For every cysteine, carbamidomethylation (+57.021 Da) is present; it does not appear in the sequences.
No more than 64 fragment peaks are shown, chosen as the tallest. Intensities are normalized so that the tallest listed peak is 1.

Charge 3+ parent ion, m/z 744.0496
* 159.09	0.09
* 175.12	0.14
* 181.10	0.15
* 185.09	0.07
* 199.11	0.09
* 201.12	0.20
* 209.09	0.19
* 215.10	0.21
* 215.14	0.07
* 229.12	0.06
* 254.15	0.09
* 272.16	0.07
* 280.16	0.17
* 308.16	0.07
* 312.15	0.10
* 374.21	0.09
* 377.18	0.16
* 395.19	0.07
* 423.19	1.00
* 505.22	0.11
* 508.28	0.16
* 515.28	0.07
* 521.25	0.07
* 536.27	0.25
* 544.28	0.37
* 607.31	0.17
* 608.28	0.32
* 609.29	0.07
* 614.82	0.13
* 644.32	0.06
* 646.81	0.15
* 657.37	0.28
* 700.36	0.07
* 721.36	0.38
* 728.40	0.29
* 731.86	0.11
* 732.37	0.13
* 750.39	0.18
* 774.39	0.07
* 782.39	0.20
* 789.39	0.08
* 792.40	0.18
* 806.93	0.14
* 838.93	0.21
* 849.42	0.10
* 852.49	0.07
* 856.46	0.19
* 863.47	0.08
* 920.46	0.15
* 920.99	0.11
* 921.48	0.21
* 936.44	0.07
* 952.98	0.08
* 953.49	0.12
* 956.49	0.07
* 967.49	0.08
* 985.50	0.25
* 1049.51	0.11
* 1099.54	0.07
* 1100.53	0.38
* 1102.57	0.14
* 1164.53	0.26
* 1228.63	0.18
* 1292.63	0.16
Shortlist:
1) EPVDILTGIKDEQALSM[+15.9949]AQR 99%
Modifications: oxidation on M17 | Mass error: -1.8 ppm | Backbone bonds with an ion: 14 of 19 | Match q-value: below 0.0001 | Neutral mass: 2229.127 Da
Explained peaks:
- y1, 175.12
- a2, 199.11
- internal LS, 201.12
- b2-H2O, 209.09
- internal VD, 215.10
- internal LT, 215.14
- internal DI, 229.12
- internal LTG-H2O, 254.15
- internal LTG, 272.16
- b3-H2O, 308.16
- internal PVD, 312.15
- y3, 374.21
- b4-H2O, 423.19
- y4, 521.25
- b5-H2O, 536.27
- y5-CH4SO, 544.28
- y5, 608.28
- y11-CH4SO++, 614.82
- y11++, 646.81
- y6-CH4SO, 657.37
- y6, 721.36
- y7-CH4SO, 728.40
- y13++, 731.86
- b7-H2O, 750.39
- y7-H2O, 774.39
- y14++, 782.39
- y7, 792.40
- y15-CH4SO++, 806.93
- y15++, 838.93
- y8-CH4SO, 856.46
- y8, 920.46
- y17-CH4SO++, 920.99
- y17-CH4SO++ isotope, 921.48
- y17++, 952.98
- y17++ isotope, 953.49
- y9-CH4SO, 985.50
- y9, 1049.51
- y10-CH4SO, 1100.53
- y10, 1164.53
- y11-CH4SO, 1228.63
- y11, 1292.63

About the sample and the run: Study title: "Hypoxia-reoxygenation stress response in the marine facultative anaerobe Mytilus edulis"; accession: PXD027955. Species of origin: Mytilus edulis. Recorded for this sample: material: digestive gland mitochondria; extract: phosphoprotein enrichment; treatment: normoxic control. Proteins were cut into peptides with trypsin. The spectra were recorded on Q Exactive.